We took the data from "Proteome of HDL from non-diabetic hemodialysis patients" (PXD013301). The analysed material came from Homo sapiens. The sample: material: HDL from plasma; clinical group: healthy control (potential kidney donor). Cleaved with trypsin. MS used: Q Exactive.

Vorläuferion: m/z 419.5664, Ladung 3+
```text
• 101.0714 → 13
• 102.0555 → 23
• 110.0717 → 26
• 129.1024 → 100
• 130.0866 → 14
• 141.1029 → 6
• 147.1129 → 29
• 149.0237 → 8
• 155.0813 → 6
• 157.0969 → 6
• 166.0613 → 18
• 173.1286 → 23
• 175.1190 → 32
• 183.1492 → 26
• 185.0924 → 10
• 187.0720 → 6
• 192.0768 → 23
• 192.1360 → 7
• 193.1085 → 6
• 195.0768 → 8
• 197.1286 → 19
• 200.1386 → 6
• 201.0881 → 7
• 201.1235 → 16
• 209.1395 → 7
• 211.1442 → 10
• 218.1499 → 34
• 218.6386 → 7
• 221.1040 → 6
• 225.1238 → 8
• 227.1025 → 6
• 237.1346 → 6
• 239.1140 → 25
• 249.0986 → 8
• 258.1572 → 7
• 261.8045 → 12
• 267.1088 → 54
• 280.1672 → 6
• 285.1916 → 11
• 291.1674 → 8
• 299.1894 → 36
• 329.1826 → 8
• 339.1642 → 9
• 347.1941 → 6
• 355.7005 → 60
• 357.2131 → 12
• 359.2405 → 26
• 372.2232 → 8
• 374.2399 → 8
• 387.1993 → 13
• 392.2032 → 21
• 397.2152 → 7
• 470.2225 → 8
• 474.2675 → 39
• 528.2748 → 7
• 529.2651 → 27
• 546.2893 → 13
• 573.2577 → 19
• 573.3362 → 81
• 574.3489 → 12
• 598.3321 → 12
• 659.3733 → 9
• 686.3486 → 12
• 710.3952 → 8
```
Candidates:
1. (cam)-VKSPELQAEAK (80%)
2. VK(cam)SPELQAEAK (10%)
Fragment matches under the best match: 147.1129 is y1; 218.1499 is y2; 347.1941 is y3; 546.2893 is y5; 659.3733 is y6; 157.0969 is b1; 285.1916 is b2; 372.2232 is b3; 130.0866 is y1-NH3; 200.1386 is y2-H2O; 201.1235 is y2-NH3; 329.1826 is y3-H2O; 528.2748 is y5-H2O; 529.2651 is y5-NH3; 129.1024 is a1; 101.0714 is imm Q; 102.0555 is imm E